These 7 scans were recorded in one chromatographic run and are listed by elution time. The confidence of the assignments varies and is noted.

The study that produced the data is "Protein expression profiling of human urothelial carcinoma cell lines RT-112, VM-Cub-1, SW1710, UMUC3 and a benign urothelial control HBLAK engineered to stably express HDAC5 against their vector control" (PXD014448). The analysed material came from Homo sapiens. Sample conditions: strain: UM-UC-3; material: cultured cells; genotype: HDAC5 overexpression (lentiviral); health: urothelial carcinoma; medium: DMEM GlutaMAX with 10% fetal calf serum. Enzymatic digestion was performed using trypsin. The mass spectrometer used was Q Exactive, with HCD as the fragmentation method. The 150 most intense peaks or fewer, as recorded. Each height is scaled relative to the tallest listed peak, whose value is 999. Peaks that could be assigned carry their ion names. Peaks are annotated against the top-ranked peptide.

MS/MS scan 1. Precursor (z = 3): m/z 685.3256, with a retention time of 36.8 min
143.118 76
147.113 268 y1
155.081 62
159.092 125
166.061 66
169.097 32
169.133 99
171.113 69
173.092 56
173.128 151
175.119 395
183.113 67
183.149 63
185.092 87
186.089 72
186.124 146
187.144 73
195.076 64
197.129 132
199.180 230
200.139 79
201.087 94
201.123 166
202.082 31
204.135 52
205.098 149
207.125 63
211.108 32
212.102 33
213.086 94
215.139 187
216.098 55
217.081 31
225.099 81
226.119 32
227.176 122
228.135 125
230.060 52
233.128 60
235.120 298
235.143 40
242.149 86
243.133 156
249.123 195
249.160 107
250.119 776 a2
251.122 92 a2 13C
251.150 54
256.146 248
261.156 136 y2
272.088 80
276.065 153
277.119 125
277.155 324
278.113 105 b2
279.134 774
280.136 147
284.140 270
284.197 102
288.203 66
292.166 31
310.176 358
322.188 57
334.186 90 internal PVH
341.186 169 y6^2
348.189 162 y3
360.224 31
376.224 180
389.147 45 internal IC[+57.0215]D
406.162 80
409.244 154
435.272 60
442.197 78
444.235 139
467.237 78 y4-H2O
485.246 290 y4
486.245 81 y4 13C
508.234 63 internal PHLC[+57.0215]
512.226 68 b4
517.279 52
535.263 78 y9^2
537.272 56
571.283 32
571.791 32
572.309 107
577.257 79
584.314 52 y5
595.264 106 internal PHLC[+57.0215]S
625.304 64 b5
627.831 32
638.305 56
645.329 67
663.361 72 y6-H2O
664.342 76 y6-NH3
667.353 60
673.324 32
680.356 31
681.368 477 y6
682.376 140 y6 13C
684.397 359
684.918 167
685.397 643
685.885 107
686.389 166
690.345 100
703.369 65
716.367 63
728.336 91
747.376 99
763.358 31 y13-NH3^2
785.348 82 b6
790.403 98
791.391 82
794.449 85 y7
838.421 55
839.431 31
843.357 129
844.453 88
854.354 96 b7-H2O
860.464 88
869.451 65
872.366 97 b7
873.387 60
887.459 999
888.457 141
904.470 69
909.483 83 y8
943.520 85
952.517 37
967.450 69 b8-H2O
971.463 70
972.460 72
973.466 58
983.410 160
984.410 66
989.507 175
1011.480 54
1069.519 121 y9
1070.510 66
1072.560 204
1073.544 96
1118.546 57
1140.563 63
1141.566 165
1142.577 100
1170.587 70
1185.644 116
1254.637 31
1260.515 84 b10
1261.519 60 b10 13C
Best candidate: [+57.0215]-GYPHLC[+57.0215]SIC[+57.0215]DLPVHSNK (toss-up); else GYPH[+57.0215]LC[+57.0215]SIC[+57.0215]DLPVHSNK (long shot)

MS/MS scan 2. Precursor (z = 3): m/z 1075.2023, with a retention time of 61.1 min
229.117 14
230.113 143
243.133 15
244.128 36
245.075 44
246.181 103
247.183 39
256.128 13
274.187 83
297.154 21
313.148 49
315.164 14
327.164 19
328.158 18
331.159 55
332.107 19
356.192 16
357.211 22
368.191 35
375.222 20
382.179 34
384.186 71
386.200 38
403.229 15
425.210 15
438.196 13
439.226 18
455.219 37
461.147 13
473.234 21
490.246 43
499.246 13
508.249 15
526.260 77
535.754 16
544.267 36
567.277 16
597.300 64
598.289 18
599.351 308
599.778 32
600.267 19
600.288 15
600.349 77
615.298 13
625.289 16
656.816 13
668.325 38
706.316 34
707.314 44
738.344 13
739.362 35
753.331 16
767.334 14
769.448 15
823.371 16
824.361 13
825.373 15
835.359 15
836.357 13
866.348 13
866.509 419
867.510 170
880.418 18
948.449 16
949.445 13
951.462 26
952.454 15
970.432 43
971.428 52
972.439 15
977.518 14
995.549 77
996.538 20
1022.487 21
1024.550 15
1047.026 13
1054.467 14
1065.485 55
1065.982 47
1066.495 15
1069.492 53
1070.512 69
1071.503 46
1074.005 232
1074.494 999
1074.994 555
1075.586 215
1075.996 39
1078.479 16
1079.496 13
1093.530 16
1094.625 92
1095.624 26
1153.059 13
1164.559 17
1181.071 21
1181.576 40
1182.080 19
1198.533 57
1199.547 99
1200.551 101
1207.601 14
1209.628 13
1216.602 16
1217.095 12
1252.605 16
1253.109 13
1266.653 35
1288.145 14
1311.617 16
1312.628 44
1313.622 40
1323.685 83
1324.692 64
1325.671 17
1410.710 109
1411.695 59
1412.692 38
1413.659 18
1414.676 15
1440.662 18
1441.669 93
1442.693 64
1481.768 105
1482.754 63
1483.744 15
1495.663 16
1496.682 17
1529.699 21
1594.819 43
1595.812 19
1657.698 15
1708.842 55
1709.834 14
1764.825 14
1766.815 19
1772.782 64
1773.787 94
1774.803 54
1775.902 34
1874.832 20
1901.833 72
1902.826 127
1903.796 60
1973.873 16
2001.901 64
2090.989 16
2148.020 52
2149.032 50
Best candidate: no reliable match

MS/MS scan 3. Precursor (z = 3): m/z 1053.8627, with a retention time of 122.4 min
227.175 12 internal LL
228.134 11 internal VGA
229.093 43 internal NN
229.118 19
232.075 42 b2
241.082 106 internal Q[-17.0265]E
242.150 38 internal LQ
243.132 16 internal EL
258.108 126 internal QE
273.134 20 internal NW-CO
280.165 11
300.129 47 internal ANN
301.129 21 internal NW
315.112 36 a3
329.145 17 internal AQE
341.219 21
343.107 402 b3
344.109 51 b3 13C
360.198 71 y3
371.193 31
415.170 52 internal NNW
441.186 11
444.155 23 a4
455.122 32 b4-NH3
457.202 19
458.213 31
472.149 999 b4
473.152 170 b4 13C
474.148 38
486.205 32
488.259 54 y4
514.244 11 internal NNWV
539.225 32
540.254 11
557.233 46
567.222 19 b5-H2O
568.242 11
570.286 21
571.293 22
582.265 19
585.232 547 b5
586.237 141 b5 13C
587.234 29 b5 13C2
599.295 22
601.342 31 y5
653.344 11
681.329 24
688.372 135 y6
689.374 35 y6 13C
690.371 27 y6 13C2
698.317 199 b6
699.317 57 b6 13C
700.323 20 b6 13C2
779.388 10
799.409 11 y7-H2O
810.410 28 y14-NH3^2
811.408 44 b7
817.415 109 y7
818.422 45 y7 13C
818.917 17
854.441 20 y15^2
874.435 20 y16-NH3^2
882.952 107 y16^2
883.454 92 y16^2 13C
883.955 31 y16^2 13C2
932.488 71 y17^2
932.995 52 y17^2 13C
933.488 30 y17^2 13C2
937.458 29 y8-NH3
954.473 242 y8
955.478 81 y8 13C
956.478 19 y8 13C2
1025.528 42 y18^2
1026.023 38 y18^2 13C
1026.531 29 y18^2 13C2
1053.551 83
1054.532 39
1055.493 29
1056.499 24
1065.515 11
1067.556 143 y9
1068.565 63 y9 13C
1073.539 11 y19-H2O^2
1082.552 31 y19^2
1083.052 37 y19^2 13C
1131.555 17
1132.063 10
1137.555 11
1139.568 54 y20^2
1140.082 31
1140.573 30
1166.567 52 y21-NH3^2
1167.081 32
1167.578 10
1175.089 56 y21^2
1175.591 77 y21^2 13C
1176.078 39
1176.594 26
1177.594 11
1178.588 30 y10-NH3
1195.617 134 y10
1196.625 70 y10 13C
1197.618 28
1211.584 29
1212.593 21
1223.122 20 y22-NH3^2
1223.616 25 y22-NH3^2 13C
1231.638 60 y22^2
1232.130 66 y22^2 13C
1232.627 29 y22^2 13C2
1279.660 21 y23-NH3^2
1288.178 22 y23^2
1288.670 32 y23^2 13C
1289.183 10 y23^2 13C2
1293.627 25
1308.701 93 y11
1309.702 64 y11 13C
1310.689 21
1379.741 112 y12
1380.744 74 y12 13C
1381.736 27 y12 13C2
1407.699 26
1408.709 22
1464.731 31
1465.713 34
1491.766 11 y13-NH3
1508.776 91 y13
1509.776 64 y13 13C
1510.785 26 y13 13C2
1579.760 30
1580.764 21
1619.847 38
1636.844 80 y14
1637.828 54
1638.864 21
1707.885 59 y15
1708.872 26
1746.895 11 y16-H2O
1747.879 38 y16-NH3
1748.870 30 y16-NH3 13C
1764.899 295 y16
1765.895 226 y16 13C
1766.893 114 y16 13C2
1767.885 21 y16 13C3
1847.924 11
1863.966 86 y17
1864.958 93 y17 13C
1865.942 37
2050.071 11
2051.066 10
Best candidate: C[+57.0215]AQ[-17.0265]ELLLANNWVGAQEALQLHESLQGQR (likely)

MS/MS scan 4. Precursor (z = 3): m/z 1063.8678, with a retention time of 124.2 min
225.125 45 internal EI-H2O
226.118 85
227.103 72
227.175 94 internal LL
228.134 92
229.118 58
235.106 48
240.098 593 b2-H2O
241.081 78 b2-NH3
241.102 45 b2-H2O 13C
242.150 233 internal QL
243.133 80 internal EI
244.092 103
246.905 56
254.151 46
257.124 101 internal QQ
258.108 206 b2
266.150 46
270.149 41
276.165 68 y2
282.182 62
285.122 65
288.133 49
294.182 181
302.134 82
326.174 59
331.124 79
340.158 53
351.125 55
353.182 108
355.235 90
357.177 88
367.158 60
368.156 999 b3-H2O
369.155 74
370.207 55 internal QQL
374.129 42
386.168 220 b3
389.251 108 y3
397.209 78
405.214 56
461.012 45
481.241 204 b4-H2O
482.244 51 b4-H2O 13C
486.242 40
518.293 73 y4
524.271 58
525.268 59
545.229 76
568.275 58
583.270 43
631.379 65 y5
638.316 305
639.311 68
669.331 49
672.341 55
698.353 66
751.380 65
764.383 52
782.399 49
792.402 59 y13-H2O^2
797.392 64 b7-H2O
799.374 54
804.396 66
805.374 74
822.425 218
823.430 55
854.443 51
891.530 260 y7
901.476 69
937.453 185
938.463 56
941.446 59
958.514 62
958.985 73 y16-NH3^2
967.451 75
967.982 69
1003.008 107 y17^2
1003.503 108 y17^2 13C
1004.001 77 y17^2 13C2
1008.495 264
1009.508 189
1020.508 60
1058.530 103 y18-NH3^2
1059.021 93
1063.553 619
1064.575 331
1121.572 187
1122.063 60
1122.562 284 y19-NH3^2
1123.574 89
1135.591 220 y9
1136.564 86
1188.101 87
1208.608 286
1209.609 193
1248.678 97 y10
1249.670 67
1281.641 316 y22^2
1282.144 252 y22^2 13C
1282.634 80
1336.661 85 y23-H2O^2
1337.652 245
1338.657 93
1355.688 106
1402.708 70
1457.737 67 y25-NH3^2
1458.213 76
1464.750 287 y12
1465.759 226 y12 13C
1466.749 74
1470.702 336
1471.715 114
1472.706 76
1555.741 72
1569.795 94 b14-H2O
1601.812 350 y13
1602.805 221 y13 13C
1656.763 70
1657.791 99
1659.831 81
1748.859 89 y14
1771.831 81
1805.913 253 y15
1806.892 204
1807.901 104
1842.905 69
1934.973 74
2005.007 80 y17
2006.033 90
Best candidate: EQQLQSTLQQAQGFHSEIEDFLLELTR with an M+1 precursor (likely); else EQQLQ[+0.9840]STLQQAQGFHSEIEDFLLELTR (long shot)

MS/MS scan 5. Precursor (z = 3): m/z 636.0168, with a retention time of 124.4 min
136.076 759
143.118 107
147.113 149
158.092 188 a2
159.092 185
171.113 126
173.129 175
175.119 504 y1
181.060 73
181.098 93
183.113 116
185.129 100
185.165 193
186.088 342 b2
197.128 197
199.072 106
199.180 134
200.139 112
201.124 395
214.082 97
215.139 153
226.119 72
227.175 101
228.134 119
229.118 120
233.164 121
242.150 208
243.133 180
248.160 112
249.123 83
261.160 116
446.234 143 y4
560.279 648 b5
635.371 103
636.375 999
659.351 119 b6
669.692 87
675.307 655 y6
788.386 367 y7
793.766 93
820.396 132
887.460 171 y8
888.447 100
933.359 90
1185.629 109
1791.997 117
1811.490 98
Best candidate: NANIFVIFVVLDNPSSR with an M+1 precursor (near certain)
Theoretical neutral mass: 1904.0156 Da; Share of listed intensity explained: 33%; Protein match: Midasin (MDN1, Q9NU22)

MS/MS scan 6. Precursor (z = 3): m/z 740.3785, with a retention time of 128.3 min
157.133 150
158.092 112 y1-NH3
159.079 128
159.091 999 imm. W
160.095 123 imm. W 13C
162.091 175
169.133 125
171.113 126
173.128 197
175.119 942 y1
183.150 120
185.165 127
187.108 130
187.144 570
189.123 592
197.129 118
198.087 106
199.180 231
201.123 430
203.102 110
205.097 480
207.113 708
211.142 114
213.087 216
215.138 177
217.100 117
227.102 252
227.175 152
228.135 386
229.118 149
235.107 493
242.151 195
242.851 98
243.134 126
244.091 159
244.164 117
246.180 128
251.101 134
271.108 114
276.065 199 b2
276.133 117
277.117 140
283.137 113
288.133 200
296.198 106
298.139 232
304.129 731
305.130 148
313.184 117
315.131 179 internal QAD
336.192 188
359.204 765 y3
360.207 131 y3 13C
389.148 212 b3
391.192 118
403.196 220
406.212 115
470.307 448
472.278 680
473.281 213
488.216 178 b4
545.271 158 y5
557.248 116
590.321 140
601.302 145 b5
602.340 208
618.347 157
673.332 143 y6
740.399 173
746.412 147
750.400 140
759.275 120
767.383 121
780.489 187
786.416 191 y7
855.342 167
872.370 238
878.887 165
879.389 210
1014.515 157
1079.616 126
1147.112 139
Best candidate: DC[+57.0215]LVLVWSLC[+57.0215]SVLQADPSR with an M+1 precursor (near certain)
Theoretical neutral mass: 2217.0922 Da; Share of listed intensity explained: 24%; Protein match: WD repeat-containing protein 18 (WDR18, Q9BV38)

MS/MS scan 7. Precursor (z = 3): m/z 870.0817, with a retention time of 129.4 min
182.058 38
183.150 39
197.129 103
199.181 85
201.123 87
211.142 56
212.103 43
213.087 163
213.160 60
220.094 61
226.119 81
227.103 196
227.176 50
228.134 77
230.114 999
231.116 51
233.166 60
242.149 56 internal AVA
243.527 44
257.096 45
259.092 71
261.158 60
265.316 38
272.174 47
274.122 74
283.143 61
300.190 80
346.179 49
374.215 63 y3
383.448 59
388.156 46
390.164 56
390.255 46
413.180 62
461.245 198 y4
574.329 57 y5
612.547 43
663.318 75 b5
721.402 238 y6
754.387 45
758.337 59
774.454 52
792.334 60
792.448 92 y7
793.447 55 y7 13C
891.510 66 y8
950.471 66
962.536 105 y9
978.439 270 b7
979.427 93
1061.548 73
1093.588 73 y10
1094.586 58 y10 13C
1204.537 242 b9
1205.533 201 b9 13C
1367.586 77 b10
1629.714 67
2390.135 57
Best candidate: RDDYLEWPEYFMAVAFLSAQR with an M+1 precursor (near certain)
Theoretical neutral mass: 2606.2264 Da; Share of listed intensity explained: 34%; Protein match: Deoxycytidylate deaminase (DCTD, P32321)